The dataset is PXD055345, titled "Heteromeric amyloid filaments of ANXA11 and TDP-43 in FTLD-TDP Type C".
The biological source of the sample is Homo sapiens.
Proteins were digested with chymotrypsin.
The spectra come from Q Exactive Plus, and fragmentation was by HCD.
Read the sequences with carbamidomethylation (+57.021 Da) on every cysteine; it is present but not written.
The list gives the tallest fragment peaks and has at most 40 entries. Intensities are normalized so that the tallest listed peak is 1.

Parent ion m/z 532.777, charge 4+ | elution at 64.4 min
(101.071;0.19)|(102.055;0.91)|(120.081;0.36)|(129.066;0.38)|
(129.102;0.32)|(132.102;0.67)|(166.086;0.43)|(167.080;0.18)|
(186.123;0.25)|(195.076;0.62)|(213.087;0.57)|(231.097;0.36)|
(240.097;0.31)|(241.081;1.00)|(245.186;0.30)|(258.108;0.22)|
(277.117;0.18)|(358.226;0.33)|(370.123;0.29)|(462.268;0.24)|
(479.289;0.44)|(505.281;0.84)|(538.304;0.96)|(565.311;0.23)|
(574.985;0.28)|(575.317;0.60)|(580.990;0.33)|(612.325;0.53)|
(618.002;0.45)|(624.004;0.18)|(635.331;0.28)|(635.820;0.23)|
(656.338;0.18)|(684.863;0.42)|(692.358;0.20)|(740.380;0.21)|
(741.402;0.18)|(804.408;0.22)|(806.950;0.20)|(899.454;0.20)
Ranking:
1. EEEQVERVGDIEERGKIL, probability 99%
Modifications: none; Formula: C89H150N26O34; Monoisotopic mass: 2127.0808 Da; Explained intensity: 54%; Cleavages seen: 10 of 17; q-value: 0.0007; Protein match: Rabphilin-3A (RPH3A, Q9Y2J0); Protein's organism: Homo sapiens; Observed mass: 2127.079 Da; Residues the ladder does not order: R7-V8, G9-D10, I11-E12, E13-K16
Peak assignments:
241.081,b2-H2O
538.304,y14+++
102.055,a1
505.281,y13+++
132.102,y1
479.289,y8++
231.097,a2
358.226,y6++
580.990,y15+++
240.097,internal EQ-H2O
245.186,y2
370.123,b3-H2O
186.123,internal GK
462.268,y12+++
565.311,y10++
258.108,internal EQ
806.950,y14++
101.071,imm(Q)
624.004,y16+++